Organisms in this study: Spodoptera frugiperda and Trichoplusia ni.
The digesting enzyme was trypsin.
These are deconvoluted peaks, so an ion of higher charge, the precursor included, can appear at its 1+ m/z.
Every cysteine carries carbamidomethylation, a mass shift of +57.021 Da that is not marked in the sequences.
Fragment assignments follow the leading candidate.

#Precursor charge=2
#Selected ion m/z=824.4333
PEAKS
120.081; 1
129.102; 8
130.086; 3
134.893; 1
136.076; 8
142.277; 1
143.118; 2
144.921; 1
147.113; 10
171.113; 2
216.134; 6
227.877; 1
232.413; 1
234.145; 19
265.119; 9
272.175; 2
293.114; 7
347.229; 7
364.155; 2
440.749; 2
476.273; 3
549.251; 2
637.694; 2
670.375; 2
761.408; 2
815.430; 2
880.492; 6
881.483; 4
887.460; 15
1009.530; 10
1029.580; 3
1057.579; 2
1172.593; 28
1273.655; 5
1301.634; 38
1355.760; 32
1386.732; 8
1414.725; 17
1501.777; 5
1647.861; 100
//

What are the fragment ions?
147.113,y1 +K
234.145,y2 +S
347.229,y3 +L
476.273,y4 +E
761.408,y7 +GID
1355.760,y12
293.114,b2 +YE
887.460,b7
1057.579,b9 +GI
1172.593,b10 +D
1301.634,b11 +E
1414.725,b12 +L
1501.777,b13 +S
129.102,y1-H2O
130.086,y1-NH3
216.134,y2-H2O
265.119,a2
1029.580,a9
1386.732,a12
815.430,precursor-H2O^2
1647.861,precursor
143.118,int. GI-CO
171.113,int. GI
136.076,imm Y

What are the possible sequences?
YEPIRLDGIDELSK
Certainty: very strong, 99%

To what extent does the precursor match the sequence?
From the calculated m/z, 824.4331, an error of +0.3 ppm follows.